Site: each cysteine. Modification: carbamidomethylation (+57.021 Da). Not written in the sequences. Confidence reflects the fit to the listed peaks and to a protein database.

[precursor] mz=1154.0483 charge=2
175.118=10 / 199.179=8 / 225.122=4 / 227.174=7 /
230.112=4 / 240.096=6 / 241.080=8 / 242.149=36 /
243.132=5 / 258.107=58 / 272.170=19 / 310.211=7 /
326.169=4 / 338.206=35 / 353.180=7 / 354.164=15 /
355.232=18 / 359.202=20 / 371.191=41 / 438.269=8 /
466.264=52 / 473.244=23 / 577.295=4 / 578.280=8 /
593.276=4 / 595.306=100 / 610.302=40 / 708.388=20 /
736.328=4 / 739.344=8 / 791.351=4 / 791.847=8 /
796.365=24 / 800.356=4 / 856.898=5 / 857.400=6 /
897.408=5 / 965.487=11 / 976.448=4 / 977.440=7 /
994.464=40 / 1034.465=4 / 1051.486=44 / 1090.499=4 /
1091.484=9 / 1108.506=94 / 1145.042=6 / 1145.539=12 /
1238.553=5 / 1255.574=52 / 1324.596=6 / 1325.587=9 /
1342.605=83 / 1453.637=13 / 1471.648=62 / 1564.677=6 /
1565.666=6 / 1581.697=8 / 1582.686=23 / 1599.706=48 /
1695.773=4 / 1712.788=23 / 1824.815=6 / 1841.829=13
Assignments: 175.118 = y(1) +R, 272.170 = y(2) +P, 359.202 = y(3) +S, 473.244 = y(4) +N, 610.302 = y(5) +H, 739.344 = y(6) +E, 796.365 = y(7) +G, 897.408 = y(8) +T, 994.464 = y(9) +P, 1051.486 = y(10) +G, 1108.506 = y(11) +G, 1255.574 = y(12) +F, 1342.605 = y(13) +S, 1471.648 = y(14) +E, 736.328 = y(14)^2+, 1599.706 = y(15) +Q, 800.356 = y(15)^2+, 1712.788 = y(16) +L, 856.898 = y(16)^2+, 1841.829 = y(17) +E, 225.122 = b(2) +[Gln->pyro-Glu]-QL, 338.206 = b(3) +L, 466.264 = b(4) +Q, 595.306 = b(5) +E, 708.388 = b(6) +L, 965.487 = b(8) +QE, 593.276 = y(5)-17, 976.448 = y(9)-18, 977.440 = y(9)-17, 1034.465 = y(10)-17, 1090.499 = y(11)-18, 1091.484 = y(11)-17, 1238.553 = y(12)-17, 1324.596 = y(13)-18, 1325.587 = y(13)-17, 1453.637 = y(14)-18, 1581.697 = y(15)-18, 1582.686 = y(15)-17, 791.351 = y(15)-18^2+, 791.847 = y(15)-17^2+, 1695.773 = y(16)-17, 1824.815 = y(17)-17, 577.295 = b(5)-18, 578.280 = b(5)-17, 310.211 = a(3), 438.269 = a(4), 1145.042 = precursor-18^2+, 1145.539 = precursor-17^2+, 199.179 = LL-28 internal, 227.174 = LL internal, 230.112 = QE-28 internal, 240.096 = QE-18 internal, 242.149 = LQ internal, 243.132 = EL internal, 258.107 = QE internal, 353.180 = LQE-18 internal, 355.232 = LLQ internal, 371.191 = LQE internal, 857.400 = y(16)^2+ M+1
Peptide candidates:
  [Gln->pyro-Glu]-QLLQELQESFGGPTGEHNSPR (confident)
Formula: C99H151N29O35; Precursor error: -4.6 ppm; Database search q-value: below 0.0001; Observed mass: 2306.082 Da

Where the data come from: The sample was digested using trypsin. Fragmentation was carried out by HCD, with Orbitrap Fusion Lumos as the instrument.